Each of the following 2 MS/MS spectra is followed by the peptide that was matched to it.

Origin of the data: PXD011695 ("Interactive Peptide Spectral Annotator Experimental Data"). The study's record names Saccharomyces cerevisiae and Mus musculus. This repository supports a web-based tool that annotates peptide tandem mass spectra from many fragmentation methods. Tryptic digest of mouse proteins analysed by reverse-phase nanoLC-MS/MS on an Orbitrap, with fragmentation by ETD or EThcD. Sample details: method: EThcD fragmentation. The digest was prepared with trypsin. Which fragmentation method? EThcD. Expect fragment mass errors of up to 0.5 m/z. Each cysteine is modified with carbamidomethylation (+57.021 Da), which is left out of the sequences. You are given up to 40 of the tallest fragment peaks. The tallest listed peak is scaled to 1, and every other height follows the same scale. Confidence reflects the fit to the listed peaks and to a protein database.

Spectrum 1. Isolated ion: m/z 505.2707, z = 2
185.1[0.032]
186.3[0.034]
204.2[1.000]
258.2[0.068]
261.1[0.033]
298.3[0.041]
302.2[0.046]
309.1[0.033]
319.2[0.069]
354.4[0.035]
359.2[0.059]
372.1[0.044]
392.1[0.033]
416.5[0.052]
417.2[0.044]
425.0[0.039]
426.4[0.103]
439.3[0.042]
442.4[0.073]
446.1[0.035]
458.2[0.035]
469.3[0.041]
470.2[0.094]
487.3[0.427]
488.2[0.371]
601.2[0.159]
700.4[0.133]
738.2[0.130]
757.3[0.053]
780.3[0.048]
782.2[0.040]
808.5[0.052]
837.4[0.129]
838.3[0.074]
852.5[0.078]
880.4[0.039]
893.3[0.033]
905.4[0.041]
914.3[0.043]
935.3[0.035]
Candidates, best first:
- WSTFLDLK (prob. 0.90)
Molecular formula: C49H72N10O13
Matched intensity: 30%
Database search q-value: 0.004
Protein: Uncharacterized protein C4orf54 homolog (E0CYV9)
Position in protein: 649-656
Precursor neutral mass: 1008.527 Da
Residues the ladder does not order: S2-L5, D6-L7
Labelled peaks: 359.2 [z3] | 204.2 [c1] | 880.4 [c7] | 470.2 [y4-H2O]

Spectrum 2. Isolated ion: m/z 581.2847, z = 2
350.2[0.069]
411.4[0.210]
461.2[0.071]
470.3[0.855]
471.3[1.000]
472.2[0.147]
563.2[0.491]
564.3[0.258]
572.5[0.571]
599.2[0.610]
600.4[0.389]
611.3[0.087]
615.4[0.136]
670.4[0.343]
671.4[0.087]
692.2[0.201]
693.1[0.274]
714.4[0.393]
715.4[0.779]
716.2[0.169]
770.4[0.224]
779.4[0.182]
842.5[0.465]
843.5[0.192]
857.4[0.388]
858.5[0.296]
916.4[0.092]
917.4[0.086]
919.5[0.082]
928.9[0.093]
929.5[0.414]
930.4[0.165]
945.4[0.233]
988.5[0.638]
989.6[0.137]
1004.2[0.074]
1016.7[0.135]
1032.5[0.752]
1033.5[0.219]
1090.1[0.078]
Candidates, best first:
- ESSKDEEPLK (prob. 0.99)
Molecular formula: C48H80N12O21
Matched intensity: 38%
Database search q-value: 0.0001
Protein: Microtubule-associated protein 2 (Map2, P20357)
Position in protein: 363-372
Precursor neutral mass: 1160.555 Da
Residues the ladder does not order: E7-P8, L9-K10
Labelled peaks: 615.4 [y5] | 945.4 [y8] | 470.3 [z4] | 599.2 [z5] | 714.4 [z6] | 842.5 [z7] | 929.5 [z8] | 1016.7 [z9] | 919.5 [c8] | 1032.5 [y9 or c9] | 572.5 [precursor-H2O++]